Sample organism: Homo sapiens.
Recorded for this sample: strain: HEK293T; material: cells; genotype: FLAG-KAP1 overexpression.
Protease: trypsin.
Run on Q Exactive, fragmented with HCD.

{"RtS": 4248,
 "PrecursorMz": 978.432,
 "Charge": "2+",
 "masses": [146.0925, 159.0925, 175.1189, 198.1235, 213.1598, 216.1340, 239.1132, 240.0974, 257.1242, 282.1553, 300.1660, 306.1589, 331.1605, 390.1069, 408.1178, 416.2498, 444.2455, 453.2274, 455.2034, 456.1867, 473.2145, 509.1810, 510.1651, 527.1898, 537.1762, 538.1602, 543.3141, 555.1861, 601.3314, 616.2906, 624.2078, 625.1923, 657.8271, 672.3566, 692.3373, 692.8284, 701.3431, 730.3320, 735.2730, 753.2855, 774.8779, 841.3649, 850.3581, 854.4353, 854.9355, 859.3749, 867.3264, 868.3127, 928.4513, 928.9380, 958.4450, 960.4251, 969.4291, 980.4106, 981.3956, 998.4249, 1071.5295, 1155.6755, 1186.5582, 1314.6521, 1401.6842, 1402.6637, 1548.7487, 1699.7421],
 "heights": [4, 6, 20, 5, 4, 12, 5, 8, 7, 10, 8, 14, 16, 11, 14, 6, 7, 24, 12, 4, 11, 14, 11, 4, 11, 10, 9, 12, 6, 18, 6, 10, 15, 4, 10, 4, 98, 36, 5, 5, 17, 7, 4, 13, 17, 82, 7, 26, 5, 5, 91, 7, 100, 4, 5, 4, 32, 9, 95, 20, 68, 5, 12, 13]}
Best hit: QQC(+47.98)FSKDIVENYFMR 90%
Calculated monoisotopic mass: 1954.8553 Da
Backbone bonds with an ion: 13 of 14
Peaks accounted for: 969.4291 parent-H2O²⁺ | 701.3431 y11²⁺ | 1186.5582 y9 | 958.4450 y7 | 859.3749 y6 | 1401.6842 y11 | 730.3320 y5 | 1071.5295 y8 | 868.3127 b7-NH3 | 453.2274 y3 | 1314.6521 y10 | 175.1189 y1 | 616.2906 y4 | 774.8779 y12²⁺ | 331.1605 internal SKD | 657.8271 y10²⁺ | 306.1589 y2 | 408.1178 b3 | 1699.7421 y13 | 216.1340 internal SK | 1548.7487 y12 | 555.1861 b4 | 390.1069 b3-H2O | 537.1762 b4-H2O | 625.1923 b5-NH3 | 692.3373 y11-H2O²⁺ | 538.1602 b4-NH3 | 240.0974 b2-NH3 | 257.1242 b2 | 867.3264 b7-H2O | 444.2455 internal SKDI | 841.3649 y6-H2O | 624.2078 b5-H2O | 198.1235 internal SK-H2O | 239.1132 b2-H2O | 981.3956 b8-NH3 | 753.2855 b6-NH3 | 527.1898 a4 | 692.8284 y11-NH3²⁺ | 980.4106 b8-H2O | 998.4249 b8 | 213.1598 internal IV